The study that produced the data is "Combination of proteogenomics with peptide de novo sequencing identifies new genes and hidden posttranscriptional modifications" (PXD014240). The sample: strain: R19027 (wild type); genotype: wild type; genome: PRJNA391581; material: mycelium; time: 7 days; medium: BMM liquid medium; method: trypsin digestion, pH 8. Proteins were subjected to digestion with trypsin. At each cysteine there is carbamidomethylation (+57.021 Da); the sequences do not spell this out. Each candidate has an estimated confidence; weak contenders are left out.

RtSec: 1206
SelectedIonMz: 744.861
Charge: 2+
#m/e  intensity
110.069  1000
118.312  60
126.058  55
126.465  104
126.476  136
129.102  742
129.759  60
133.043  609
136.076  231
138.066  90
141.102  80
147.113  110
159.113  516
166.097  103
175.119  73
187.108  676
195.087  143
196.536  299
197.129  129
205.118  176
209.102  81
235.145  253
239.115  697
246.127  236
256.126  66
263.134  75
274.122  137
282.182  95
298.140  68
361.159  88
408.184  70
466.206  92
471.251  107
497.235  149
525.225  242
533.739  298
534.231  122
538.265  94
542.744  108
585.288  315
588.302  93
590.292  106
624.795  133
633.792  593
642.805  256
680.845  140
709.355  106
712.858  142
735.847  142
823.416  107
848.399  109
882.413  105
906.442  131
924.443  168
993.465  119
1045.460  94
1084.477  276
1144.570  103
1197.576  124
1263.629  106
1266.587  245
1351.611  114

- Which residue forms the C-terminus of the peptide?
  Serine, written S.

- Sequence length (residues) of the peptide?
  Its length is 14 residues.

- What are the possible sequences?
  HTLKDNGGTCISVS - 0.99

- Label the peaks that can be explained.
  y2 at 205.12, b2 at 239.12, b6 at 709.36, b8 at 823.42, b9 at 924.44, b10 at 1084.48, b10++ at 542.74, b11 at 1197.58, b12++ at 642.81, y2-H2O at 187.11, b9-H2O at 906.44, b10-H2O++ at 533.74, b10-NH3++ at 534.23, b11-H2O++ at 590.29, b12-H2O at 1266.59, b12-H2O++ at 633.79, p-H2O++ at 735.85, internal CI-CO at 246.13, internal CI at 274.12, imm H at 110.07, imm C(cam) at 133.04

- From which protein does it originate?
  Pyrroloquinoline quinone-dependent pyranose dehydrogenase beta-propeller domain-containing protein (SMACR_09305, A0A8S8ZWW0), residues 76 to 89.

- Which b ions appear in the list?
  b2, b6, b8, b9, b10, b11 and b12.